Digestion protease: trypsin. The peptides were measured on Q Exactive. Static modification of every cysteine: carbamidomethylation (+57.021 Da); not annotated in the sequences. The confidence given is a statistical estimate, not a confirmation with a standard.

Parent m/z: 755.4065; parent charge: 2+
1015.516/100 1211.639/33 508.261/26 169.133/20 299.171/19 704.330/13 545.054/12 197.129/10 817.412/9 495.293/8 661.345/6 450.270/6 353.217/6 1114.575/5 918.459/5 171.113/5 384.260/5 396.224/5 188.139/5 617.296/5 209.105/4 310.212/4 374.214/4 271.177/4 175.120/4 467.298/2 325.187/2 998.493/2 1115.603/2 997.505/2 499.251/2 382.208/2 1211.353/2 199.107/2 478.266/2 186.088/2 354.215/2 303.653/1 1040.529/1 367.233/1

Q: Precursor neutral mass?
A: (m/z − 1.00728) × 2 = 1508.798 Da.

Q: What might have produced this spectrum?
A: LGQPVPTLSGGEAQR (99%)

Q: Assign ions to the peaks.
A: y10 (1015.516), y12 (1211.639), y10++ (508.261), int(PV-CO) (169.133), b3 (299.171), y7 (704.330), int(PV) (197.129), y8 (817.412), b5 (495.293), y13-H2O++ (661.345), y11 (1114.575), y9 (918.459), b2 (171.113), b4 (396.224), y6 (617.296), y3 (374.214), a3 (271.177), y1 (175.120), a5 (467.298), int(QPV) (325.187), y10-NH3 (998.493), y10-H2O (997.505), y10-H2O++ (499.251), int(GQPV) (382.208), int(PT) (199.107), b5-NH3 (478.266), int(GQ) (186.088)

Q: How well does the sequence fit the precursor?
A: The error is +2.5 ppm relative to the theoretical m/z of 755.4046.